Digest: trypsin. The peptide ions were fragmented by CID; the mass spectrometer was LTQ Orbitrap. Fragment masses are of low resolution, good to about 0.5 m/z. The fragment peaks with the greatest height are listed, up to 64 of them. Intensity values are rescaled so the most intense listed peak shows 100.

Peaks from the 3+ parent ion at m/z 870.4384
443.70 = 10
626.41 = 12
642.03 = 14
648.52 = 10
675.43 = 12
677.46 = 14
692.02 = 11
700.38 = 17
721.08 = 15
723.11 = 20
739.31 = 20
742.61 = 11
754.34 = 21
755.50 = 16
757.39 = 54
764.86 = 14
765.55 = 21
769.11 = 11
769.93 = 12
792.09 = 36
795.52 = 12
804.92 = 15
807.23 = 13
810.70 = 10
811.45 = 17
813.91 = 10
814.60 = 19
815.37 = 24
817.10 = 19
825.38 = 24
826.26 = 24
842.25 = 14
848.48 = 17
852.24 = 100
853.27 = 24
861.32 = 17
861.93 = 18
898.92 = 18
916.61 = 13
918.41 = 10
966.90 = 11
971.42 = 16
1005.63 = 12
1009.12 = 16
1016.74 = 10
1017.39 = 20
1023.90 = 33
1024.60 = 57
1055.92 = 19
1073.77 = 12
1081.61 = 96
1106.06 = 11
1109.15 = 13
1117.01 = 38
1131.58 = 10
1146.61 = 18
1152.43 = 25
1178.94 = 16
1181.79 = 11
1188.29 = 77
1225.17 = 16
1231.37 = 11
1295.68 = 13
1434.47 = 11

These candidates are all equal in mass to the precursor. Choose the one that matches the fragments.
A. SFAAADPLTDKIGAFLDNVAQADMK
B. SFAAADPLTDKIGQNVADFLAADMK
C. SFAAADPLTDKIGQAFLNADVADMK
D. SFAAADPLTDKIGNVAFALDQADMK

Answer: B, SFAAADPLTDKIGQNVADFLAADMK. Matches among the b and y ions: 10 for A, 12 for B, 10 for C and 9 for D.

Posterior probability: 0.99
Explained peaks: 648.52 -> y6, 795.52 -> y7, 1023.90 -> y19^2+, 1081.61 -> y20^2+, 1117.01 -> y21^2+, 1152.43 -> y22^2+, 1188.29 -> y23^2+, 765.55 -> b15^2+, 815.37 -> b16^2+, 1073.77 -> b21^2+, 1109.15 -> b22^2+, 971.42 -> b10-H2O